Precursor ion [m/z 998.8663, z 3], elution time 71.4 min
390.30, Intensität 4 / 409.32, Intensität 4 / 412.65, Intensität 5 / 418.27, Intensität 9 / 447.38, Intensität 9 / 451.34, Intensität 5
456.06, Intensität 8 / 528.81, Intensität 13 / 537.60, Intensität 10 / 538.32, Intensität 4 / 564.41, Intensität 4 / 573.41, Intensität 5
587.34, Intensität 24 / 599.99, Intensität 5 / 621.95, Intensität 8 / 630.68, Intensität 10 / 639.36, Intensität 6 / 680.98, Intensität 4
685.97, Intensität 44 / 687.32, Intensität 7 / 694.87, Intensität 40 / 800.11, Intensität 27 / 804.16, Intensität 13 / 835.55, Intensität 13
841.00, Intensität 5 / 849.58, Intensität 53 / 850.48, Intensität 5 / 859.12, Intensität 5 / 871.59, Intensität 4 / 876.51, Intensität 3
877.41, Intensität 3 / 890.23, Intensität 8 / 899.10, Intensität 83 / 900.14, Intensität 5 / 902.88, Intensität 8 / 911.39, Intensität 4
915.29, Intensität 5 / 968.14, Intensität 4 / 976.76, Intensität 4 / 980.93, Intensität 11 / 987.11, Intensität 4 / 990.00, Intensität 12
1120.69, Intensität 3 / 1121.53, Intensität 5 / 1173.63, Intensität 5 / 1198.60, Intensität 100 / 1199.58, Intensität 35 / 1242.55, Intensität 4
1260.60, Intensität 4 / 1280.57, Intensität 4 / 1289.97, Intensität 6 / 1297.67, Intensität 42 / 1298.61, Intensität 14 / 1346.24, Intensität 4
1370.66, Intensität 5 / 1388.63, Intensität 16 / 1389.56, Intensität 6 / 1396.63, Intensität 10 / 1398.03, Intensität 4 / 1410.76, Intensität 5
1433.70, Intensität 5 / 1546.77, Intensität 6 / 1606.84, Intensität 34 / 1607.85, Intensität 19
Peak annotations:
mz,ion
1198.60,y10
1297.67,y11 +V
1396.63,y12 +V
1606.84,y14 +PL
804.16,y14++
418.27,b1 +(tmtpro)-L
687.32,b4 +PGD
412.65,b5++ +H
456.06,b6++ +S
537.60,b7++ +Y
1173.63,b8 +V
587.34,b8++
1260.60,b9 +S
630.68,b9++
1388.63,b10 +Q
694.87,b10++
800.11,b12++ +PL
849.58,b13++ +V
899.10,b14++ +V
1346.24,b22++
1410.76,b23++ +E
447.38,b6-H2O++
528.81,b7-H2O++
1242.55,b9-H2O
621.95,b9-H2O++
1370.66,b10-H2O
685.97,b10-H2O++
890.23,b14-H2O++
390.30,a1
1199.58,y10 isotope
1298.61,y11 isotope
1389.56,b10 isotope
1607.85,y14 isotope
Peptide candidates:
1) (tmtpro)-LPGDHSYVSQPLVVPADQQLEIER (prob. 99%)
Modified residues: a TMTpro tag on the N-terminus
Chemical formula: C127[13C]7H213N33[15N]2O42
Theoretical neutral mass: 2993.5783 Da
Backbone bonds with an ion: 13 of 23
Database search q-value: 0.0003
Species: Homo sapiens
Stretches of unproven order: P2-D4, P11-L12, P15-I22

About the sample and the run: Sample from Homo sapiens. Sample details: strain: neuroblastoma cell line expressing inducible ALK-BirA*; material: cells; extract: streptavidin pull-down of biotinylated proteins. Protease: trypsin. Recorded with CID fragmentation (instrument: Orbitrap Fusion Lumos). Low-resolution MS/MS; allow 0.5 m/z on fragment masses.